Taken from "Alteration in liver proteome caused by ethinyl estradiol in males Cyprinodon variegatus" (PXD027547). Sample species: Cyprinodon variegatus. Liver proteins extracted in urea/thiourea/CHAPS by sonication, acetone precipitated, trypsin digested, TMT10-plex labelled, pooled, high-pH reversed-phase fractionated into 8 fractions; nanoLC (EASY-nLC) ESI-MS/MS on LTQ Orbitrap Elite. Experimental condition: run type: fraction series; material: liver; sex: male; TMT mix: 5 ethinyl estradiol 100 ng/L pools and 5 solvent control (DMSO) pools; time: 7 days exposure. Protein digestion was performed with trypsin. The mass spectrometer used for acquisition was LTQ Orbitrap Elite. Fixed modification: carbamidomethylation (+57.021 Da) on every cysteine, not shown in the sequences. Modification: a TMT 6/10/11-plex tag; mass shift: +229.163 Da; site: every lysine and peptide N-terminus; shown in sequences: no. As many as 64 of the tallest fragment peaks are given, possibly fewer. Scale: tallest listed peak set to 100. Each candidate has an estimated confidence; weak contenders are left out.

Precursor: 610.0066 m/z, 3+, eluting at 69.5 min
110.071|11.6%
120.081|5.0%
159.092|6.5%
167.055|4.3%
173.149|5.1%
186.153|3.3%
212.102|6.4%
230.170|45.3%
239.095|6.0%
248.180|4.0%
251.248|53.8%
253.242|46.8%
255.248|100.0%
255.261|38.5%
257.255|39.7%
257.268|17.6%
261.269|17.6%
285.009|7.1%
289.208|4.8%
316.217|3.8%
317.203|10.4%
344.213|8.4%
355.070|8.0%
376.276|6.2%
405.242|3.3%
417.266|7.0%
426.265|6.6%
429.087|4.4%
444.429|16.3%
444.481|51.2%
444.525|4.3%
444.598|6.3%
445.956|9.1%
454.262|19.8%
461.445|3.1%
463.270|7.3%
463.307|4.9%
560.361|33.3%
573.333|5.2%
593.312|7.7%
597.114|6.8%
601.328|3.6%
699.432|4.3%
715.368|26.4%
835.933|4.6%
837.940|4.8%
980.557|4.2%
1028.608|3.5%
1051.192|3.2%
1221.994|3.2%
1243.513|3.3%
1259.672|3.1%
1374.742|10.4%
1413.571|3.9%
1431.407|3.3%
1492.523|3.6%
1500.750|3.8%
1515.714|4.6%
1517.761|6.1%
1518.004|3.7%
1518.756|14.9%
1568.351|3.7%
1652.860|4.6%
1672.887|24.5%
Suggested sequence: SHFNPNWRPSK [secure]
Modified residues: only the fixed ones | Precursor error: +1.9 ppm | Matched intensity: 25% | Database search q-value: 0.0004 | From protein: Homogentisate 1,2-dioxygenase (A0A3Q2CKA6) | Position in protein: 432-442 | Taxon: Cyprinodon variegatus | Neutral mass: 1826.998 Da | Stretches of unproven order: P5-R8
Marked peaks:
110.071|11.6% <H immonium>
120.081|5.0% <F immonium>
159.092|6.5% <W immonium>
167.055|4.3% <?>
173.149|5.1% <?>
186.153|3.3% <?>
212.102|6.4% <?>
230.170|45.3% <cleaved tag>
239.095|6.0% <?>
248.180|4.0% <?>
251.248|53.8% <?>
253.242|46.8% <?>
255.248|100.0% <?>
255.261|38.5% <?>
257.255|39.7% <?>
257.268|17.6% <?>
261.269|17.6% <?>
285.009|7.1% <?>
289.208|4.8% <a_1+>
316.217|3.8% <?>
317.203|10.4% <b_1+>
344.213|8.4% <?>
355.070|8.0% <?>
376.276|6.2% <y_1+>
405.242|3.3% <?>
417.266|7.0% <?>
426.265|6.6% <a_2+>
429.087|4.4% <?>
444.429|16.3% <?>
444.481|51.2% <?>
444.525|4.3% <?>
444.598|6.3% <?>
445.956|9.1% <?>
454.262|19.8% <b_2+>
461.445|3.1% <?>
463.270|7.3% <?>
463.307|4.9% <y_2+>
560.361|33.3% <y_3+>
573.333|5.2% <a_3+>
593.312|7.7% <?>
597.114|6.8% <?>
601.328|3.6% <b_3+>
699.432|4.3% <y_4-NH3+>
715.368|26.4% <b_4+>
835.933|4.6% <?>
837.940|4.8% <?>
980.557|4.2% <?>
1028.608|3.5% <?>
1051.192|3.2% <?>
1221.994|3.2% <?>
1243.513|3.3% <?>
1259.672|3.1% <?>
1374.742|10.4% <y_9+>
1413.571|3.9% <?>
1431.407|3.3% <?>
1492.523|3.6% <?>
1500.750|3.8% <?>
1515.714|4.6% <?>
1517.761|6.1% <?>
1518.004|3.7% <?>
1518.756|14.9% <?>
1568.351|3.7% <?>
1652.860|4.6% <?>
1672.887|24.5% <?>